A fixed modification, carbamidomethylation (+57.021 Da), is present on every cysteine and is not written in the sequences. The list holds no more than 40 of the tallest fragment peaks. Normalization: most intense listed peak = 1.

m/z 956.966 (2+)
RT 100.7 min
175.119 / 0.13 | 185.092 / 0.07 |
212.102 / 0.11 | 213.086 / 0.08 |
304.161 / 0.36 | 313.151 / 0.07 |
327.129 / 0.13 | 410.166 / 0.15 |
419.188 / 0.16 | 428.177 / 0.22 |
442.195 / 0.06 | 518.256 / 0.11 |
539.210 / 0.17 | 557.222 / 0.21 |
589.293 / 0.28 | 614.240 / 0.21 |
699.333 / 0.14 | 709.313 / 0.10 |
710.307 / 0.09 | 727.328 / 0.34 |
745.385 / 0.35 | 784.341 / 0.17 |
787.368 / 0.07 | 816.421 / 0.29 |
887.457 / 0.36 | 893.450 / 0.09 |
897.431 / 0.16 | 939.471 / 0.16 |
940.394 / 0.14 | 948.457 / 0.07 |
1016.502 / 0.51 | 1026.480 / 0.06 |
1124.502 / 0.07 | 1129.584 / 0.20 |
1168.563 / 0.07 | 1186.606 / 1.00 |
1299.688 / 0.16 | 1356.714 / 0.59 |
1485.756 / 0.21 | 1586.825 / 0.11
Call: DPNTEGLGLEAAGVAVDER
Confidence in the match: 99%
Alternatives: none in contention
Chemical formula: C79H129N23O32; Calculated mass: 1911.9174 Da; Intensity explained: 90%; Backbone bonds with an ion: 16 of 18; Observed mass: 1911.917 Da; Order not shown by the fragments: D1-P2, G13-V14
Annotated peaks: y1 at 175.119; a2 at 185.092; internal PN at 212.102; b2 at 213.086; y2 at 304.161; internal PNT at 313.151; b3 at 327.129; b4-H2O at 410.166; y3 at 419.188; b4 at 428.177; internal PNTE at 442.195; y4 at 518.256; b5-H2O at 539.210; b5 at 557.222; y5 at 589.293; b6 at 614.240; a7 at 699.333; b7-H2O at 709.313; b7 at 727.328; y7 at 745.385; b8 at 784.341; y8 at 816.421; y9 at 887.457; b9 at 897.431; prec-NH3(2+) at 948.457; y10 at 1016.502; b10 at 1026.480; y11 at 1129.584; y12 at 1186.606; y13 at 1299.688; y14 at 1356.714; y15 at 1485.756

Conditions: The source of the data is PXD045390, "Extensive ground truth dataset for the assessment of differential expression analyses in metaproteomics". Cleaved with trypsin. Recorded with HCD fragmentation (instrument: Orbitrap Exploris 480).